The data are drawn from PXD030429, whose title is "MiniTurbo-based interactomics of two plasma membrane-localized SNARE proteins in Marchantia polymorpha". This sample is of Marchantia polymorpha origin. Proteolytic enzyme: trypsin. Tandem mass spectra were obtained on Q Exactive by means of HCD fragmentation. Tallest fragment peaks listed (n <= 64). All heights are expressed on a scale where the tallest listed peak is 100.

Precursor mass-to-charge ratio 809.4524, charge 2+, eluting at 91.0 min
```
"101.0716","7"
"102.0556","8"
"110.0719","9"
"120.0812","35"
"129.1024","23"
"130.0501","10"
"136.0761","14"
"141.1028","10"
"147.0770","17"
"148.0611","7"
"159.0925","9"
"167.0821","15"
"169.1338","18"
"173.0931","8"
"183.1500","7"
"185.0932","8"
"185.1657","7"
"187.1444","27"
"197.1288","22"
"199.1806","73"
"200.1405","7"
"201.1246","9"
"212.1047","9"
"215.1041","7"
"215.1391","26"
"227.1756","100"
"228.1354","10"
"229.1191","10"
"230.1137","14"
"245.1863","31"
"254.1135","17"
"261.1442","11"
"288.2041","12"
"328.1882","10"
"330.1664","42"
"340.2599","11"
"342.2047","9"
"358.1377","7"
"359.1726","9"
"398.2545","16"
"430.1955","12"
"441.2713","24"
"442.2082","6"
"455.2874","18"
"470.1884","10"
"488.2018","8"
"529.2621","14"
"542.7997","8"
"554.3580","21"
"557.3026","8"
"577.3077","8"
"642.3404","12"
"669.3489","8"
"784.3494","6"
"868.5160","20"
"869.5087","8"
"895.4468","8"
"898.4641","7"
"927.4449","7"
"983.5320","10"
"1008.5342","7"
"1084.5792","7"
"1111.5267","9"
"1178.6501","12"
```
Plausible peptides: {"ILIDVTNVDTSTTIL": "99%"}
Formula: C71H124N16O26 | Theoretical neutral mass: 1616.8873 Da | Precursor mass error: +1.8 ppm | Intensity explained: 34% | Bond coverage: 6 of 14 | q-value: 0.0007 | Peptide ends: one end was not made by the enzyme | Stretches of unproven order: T6-V8, D9-T13
Peak identities: 199.1806 (a2); 227.1756 (b2); 245.1863 (y2); 328.1882 (internal-IDV); 340.2599 (b3); 342.2047 (internal-LID); 430.1955 (internal-DVTN); 441.2713 (internal-LIDV); 455.2874 (b4); 554.3580 (b5); 868.5160 (b8)